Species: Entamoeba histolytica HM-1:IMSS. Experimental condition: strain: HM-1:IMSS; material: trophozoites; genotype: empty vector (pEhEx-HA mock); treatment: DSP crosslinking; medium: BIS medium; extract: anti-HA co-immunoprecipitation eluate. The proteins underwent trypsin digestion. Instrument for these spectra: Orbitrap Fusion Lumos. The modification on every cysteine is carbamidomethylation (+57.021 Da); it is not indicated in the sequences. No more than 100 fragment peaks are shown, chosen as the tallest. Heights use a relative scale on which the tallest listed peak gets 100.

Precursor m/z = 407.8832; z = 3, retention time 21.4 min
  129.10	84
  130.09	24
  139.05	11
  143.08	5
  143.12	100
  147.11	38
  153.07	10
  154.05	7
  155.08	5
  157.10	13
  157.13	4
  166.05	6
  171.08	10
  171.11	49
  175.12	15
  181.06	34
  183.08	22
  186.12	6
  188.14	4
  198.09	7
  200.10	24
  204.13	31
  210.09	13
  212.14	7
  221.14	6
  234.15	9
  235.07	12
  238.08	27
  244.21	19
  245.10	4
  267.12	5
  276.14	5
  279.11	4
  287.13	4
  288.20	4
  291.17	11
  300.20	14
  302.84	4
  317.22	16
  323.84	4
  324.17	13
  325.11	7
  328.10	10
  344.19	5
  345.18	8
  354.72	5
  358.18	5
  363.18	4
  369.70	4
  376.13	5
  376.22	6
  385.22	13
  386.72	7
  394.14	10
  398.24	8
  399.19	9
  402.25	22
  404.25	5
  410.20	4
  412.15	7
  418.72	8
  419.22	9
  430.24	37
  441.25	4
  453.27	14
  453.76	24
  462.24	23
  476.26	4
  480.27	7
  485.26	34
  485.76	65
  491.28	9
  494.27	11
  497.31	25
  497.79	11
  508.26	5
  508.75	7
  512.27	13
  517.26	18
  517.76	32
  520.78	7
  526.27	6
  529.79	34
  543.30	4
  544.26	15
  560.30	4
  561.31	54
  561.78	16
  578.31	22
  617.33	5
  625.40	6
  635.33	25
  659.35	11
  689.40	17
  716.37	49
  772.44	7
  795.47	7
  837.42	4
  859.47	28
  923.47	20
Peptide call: VAQSM[Oxidation]KPM[Oxidation]LGK
Confidence: 99%
Other contenders: nothing close
Precursor mass error: +1.7 ppm; Share of listed intensity explained: 46%; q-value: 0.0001; Taxon: Entamoeba histolytica
Matched peaks:
mz,ion
147.11,y1 +K
204.13,y2 +G
317.22,y3 +L
561.31,y5 +PM[Oxidation]
689.40,y6 +K
418.72,y7(2+) +M[Oxidation]
923.47,y8 +S
462.24,y8(2+)
526.27,y9(2+) +Q
561.78,y10(2+) +A
171.11,b2 +VA
129.10,y1-H2O
130.09,y1-NH3
186.12,y2-H2O
497.31,y5-CH4SO
625.40,y6-CH4SO
772.44,y7-CH4SO
386.72,y7-CH4SO(2+)
859.47,y8-CH4SO
430.24,y8-CH4SO(2+)
494.27,y9-CH4SO(2+)
517.26,y9-H2O(2+)
517.76,y9-NH3(2+)
529.79,y10-CH4SO(2+)
143.12,a2
287.13,AQS internal
358.18,PM[Oxidation]L internal